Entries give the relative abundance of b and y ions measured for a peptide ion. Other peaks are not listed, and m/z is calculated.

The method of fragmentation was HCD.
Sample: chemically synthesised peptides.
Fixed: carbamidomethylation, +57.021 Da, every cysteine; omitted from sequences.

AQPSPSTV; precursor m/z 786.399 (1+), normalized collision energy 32
* 200.1030=26.0 b2
* 219.1339=12.0 y2
* 297.1557=2.0 b3
* 306.1660=5.0 y3
* 384.1878=3.0 b4
* 403.2187=100.0 y4
* 490.2508=11.0 y5
* 587.3035=71.0 y6
* 669.3203=2.0 b7

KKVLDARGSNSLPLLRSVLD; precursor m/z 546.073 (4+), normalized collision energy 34
* 129.1022=21.0 b2(2+)
* 134.0448=18.0 y1
* 247.1288=12.0 y2
* 257.1972=7.0 b2
* 356.2656=4.0 b3
* 357.2086=2.0 b10(3+)
* 386.2193=4.0 b11(3+)
* 456.7793=26.0 y8(2+)
* 469.3497=2.0 b4
* 478.2878=2.0 b9(2+)
* 535.3093=26.0 b10(2+)
* 578.8253=100.0 b11(2+)
* 583.6880=2.0 b16(3+)
* 584.3766=6.0 b5
* 589.3304=6.0 y5
* 612.6987=5.0 b17(3+)
* 635.3673=33.0 b12(2+)
* 645.7214=12.0 b18(3+)
* 683.4161=5.0 b19(3+)
* 702.4145=16.0 y6
* 740.4357=1.0 b14(2+)
* 815.4985=9.0 y7
* 912.5513=55.0 y8

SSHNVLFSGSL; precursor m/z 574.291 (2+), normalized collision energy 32
* 110.0706=7.0 immonium H
* 132.1019=52.0 y1
* 219.1339=62.0 y2
* 276.1554=11.0 y3
* 312.1302=10.0 b3
* 319.6665=2.0 b6(2+)
* 363.1874=9.0 y4
* 393.2007=3.0 b7(2+)
* 426.1732=54.0 b4
* 436.7167=2.0 b8(2+)
* 487.2587=3.0 y9(2+)
* 510.2558=6.0 y5
* 525.2416=100.0 b5
* 638.3256=79.0 b6
* 785.3940=40.0 b7
* 836.4512=5.0 y8
* 872.4261=14.0 b8
* 929.4476=13.0 b9
* 1016.4796=6.0 b10

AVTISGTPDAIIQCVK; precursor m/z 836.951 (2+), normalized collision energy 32
* 147.1128=6.0 y1
* 171.1128=34.0 b2
* 246.1812=4.0 y2
* 272.1605=72.0 b3
* 385.2445=6.0 b4
* 406.2119=22.0 y3
* 472.2766=6.0 b5
* 522.2813=13.0 y9(2+)
* 529.2980=2.0 b6
* 534.2704=32.0 y4
* 572.8052=2.0 y10(2+)
* 647.3545=36.0 y5
* 760.4386=9.0 y6
* 831.4757=17.0 y7
* 946.5026=6.0 y8
* 1026.5466=3.0 b11
* 1043.5554=100.0 y9
* 1144.6030=12.0 y10
* 1201.6245=32.0 y11
* 1267.6892=1.0 b13
* 1288.6566=52.0 y12
* 1401.7406=6.0 y13
* 1502.7883=4.0 y14

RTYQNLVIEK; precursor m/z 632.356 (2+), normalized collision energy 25
* 147.1128=45.0 y1
* 276.1554=66.0 y2
* 332.1641=2.0 b5(2+)
* 388.7061=23.0 b6(2+)
* 389.2395=55.0 y3
* 438.2403=31.0 b7(2+)
* 488.3079=9.0 y4
* 494.7823=11.0 b8(2+)
* 549.2780=4.0 b4
* 559.3036=9.0 b9(2+)
* 601.3920=1.0 y5
* 663.3209=15.0 b5
* 715.4349=2.0 y6
* 776.4050=35.0 b6
* 875.4734=100.0 b7
* 988.5574=84.0 b8
* 1107.6045=4.0 y9
* 1117.6000=58.0 b9